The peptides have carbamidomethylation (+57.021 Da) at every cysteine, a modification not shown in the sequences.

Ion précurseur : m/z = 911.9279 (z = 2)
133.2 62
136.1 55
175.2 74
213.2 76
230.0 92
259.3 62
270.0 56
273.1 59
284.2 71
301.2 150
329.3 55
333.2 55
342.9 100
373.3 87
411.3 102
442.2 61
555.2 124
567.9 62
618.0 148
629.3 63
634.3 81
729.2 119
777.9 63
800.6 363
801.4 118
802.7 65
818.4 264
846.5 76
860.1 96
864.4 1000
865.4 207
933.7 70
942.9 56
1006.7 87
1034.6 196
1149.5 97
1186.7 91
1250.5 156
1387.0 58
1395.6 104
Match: LVCSITDGIPAQDMM(ox)R
How sure: uncertain, 50%
Runners-up: LVCSITDGIPAQDM(ox)MR [uncertain, 45%]
From protein: Succinate--CoA ligase [ADP-forming] subunit alpha (mtkB, A0A1S1P988)
Assigned peaks for the leading candidate: 175.2 = y1, 864.4 = y7, 1034.6 = y9, 1149.5 = y10, 1250.5 = y11, 213.2 = b2, 373.3 = b3, 442.2 = b4-H2O, 555.2 = b5-H2O, 818.4 = a8, 865.4 = y7 isotope

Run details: The sample material stems from Methylorubrum extorquens PA1. Digestion protease: trypsin. Fragmentation: HCD; instrument: Orbitrap Fusion. Fragment tolerance: 0.5 m/z.